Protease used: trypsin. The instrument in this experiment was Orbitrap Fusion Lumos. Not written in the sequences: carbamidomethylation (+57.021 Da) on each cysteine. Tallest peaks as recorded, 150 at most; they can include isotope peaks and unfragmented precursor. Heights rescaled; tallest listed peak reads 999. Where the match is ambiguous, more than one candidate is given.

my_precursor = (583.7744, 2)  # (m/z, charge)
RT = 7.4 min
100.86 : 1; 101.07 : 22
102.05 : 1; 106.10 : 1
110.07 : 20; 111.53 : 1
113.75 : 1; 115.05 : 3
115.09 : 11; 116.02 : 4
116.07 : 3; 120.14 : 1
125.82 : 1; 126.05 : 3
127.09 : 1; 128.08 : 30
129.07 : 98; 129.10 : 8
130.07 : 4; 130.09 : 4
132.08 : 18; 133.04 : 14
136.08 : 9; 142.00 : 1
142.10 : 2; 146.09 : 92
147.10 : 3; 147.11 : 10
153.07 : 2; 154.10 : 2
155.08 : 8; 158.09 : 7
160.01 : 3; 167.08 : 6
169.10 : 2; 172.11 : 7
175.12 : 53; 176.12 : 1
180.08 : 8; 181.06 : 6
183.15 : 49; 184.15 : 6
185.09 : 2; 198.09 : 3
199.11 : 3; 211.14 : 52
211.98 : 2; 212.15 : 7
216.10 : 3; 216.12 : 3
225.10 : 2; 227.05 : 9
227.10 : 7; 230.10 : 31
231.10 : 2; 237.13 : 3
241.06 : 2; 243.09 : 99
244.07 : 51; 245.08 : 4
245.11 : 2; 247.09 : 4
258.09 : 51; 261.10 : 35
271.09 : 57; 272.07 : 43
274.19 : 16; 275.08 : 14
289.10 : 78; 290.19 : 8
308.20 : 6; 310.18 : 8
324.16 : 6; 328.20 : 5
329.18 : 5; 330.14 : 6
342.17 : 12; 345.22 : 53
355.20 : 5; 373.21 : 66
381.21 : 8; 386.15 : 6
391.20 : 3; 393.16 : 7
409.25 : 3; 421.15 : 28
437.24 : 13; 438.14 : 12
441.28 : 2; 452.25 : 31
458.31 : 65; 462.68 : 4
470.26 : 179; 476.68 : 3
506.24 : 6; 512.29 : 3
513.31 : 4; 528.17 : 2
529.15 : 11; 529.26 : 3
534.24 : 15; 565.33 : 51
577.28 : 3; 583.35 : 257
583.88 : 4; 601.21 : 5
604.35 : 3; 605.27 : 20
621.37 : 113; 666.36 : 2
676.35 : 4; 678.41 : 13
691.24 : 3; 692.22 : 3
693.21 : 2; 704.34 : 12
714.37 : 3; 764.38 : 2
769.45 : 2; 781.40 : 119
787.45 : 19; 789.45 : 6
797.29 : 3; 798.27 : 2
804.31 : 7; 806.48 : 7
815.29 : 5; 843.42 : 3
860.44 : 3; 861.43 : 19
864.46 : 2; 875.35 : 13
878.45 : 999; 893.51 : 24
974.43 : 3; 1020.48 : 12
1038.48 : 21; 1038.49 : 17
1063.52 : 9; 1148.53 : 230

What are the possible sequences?
QCPCYLAVR 0.99

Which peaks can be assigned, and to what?
a1 (101.07), imm(C(cam)) (133.04), imm(Y) (136.08), y1-NH3 (158.09), y1 (175.12), y1 iso1 (176.12), int(CP-CO) (230.10), int(CP-CO) iso1 (231.10), int(CP) (258.09), a2 (261.10), b2-H2O (271.09), b2-NH3 (272.07), y2 (274.19), b2 (289.10), y3-NH3 (328.20), y3 (345.22), b3 (386.15), y6²⁺ (391.20), int(PCY) (421.15), y4-NH3 (441.28), y4 (458.31), b4-H2O (528.17), b4-NH3 (529.15), int(PCYL) (534.24), y5-NH3 (604.35), int(PCYLA) (605.27), y5 (621.37), b5-H2O (691.24), int(PCYLAV) (704.34), y6-NH3 (764.38), y6 (781.40), b6-H2O (804.31), y7-NH3 (861.43), b7-H2O (875.35), y7 (878.45), b8-H2O (974.43), y8 (1038.48)

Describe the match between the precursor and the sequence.
The calculated value is m/z 583.7759, and the resulting error is -2.6 ppm.

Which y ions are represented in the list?
y1, y2, y3, y4, y5, y6, y7 and y8.

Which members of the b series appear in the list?
b2 and b3.